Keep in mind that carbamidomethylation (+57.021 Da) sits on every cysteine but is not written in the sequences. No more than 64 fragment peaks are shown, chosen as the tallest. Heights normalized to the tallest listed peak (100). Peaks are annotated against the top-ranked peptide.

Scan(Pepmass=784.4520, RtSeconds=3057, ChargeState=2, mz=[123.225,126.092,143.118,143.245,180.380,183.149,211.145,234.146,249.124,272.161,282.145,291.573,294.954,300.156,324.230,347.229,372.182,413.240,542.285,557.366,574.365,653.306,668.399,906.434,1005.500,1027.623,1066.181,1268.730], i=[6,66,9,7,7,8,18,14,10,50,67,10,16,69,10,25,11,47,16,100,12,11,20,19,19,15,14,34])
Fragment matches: 234.146 -> y2, 347.229 -> y3, 557.366 -> y5, 300.156 -> b2, 413.240 -> b3, 542.285 -> b4, 668.399 -> y6-NH3, 282.145 -> b2-H2O, 143.118 -> a1, 272.161 -> a2, 183.149 -> PI-CO internal, 211.145 -> PI internal, 324.230 -> PII internal
Plausible peptides:
- (+42.01)-KELEEIVQPIISK, high
PTMs: acetylation on the N-terminus
Formula: C71H122N16O23
Calculated monoisotopic mass: 1566.8869 Da
Explained intensity: 64%
From protein: Endoplasmic reticulum chaperone BiP (HSPA5, P11021)
Residues: 621-633
Protein's organism: Homo sapiens

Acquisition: The sample was prepared from Homo sapiens. Protease: trypsin. These are HCD spectra.